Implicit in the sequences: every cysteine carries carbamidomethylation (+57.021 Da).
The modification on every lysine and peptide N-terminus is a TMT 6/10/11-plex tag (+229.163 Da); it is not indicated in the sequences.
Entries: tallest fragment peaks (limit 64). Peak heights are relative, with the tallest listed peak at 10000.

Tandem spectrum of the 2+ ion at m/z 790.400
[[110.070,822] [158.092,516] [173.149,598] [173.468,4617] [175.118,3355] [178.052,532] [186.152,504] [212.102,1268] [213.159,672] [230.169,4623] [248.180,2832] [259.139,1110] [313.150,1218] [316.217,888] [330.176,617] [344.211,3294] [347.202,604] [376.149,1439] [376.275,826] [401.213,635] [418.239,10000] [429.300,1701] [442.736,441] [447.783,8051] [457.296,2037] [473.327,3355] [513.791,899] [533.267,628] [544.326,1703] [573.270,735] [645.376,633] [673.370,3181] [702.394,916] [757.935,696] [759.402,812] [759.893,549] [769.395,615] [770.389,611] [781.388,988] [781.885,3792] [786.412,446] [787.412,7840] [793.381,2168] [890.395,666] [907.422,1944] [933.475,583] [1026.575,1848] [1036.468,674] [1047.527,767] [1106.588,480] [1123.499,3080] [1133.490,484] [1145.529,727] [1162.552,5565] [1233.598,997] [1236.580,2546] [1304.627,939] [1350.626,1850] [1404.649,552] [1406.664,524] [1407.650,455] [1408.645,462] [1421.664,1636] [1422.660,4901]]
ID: NLSENPYDAATR, probability 0.99
Modified residues: only the fixed ones
Cleavages seen: 10 of 11
Protein's organism: Chaetomium thermophilum
Observed mass: 1578.785 Da
Order not fixed by the main ion series: P6-Y7
Labelled peaks:
y1 +R	175.118
y3 +AT	347.202
y4 +A	418.239
y5 +D	533.267
y7 +PY	793.381
y8 +N	907.422
y9 +E	1036.468
y10 +S	1123.499
y11 +L	1236.580
b1 +N	344.211
b2 +L	457.296
b3 +S	544.326
b4 +E	673.370
b5 +N	787.412
b7 +PY	1047.527
b8 +D	1162.552
b9 +A	1233.598
b10 +A	1304.627
y1-NH3	158.092
y2-NH3	259.139
y3-NH3	330.176
y4-NH3	401.213
y8-NH3	890.395
b5-H2O	769.395
b5-NH3	770.389
b8-NH3	1145.529
a1	316.217
a2	429.300
a4	645.376
parent-H2O++	781.388
parent-NH3++	781.885
int NP	212.102
int PYD	376.149
tag ion	230.169

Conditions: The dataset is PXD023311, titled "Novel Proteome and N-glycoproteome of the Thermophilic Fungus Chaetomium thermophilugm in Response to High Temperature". The sample derives from Thermochaetoides thermophila. Sample conditions: strain: CGMCC 3.17990; material: mycelium; medium: CCM medium; time: 3 days growth; temperature: 30, 50 and 55 °C mixed in one TMT set; fraction: 10. Digestion of the proteins employed trypsin. Instrument: Q Exactive Plus, HCD.